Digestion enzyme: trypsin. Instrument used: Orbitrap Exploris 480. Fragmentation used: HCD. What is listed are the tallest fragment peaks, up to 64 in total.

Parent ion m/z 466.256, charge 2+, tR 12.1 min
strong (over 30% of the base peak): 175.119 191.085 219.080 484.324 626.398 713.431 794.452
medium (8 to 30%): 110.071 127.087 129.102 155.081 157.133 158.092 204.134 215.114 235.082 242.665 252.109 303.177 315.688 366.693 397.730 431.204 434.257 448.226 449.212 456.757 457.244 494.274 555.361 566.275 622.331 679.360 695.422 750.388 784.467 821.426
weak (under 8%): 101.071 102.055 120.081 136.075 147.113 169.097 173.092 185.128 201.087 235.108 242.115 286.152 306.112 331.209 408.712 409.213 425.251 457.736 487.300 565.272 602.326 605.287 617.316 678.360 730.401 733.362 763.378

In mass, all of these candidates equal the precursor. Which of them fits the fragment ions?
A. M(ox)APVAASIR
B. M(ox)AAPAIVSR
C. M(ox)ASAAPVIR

M(ox)ASAAPVIR, candidate C. Ion matches (b and y): 4 for A, 4 for B and 9 for C.

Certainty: firm
What each peak is: 155.081 b2-CH4SO | 158.092 y1-NH3 | 169.097 int AP | 175.119 y1 | 191.085 a2 | 219.080 b2 | 242.115 b3-CH4SO | 242.665 y4++ | 306.112 b3 | 434.257 precursor-CH4SO++ | 484.324 y4 | 555.361 y5 | 626.398 y6 | 695.422 y7-H2O | 713.431 y7 | 784.467 y8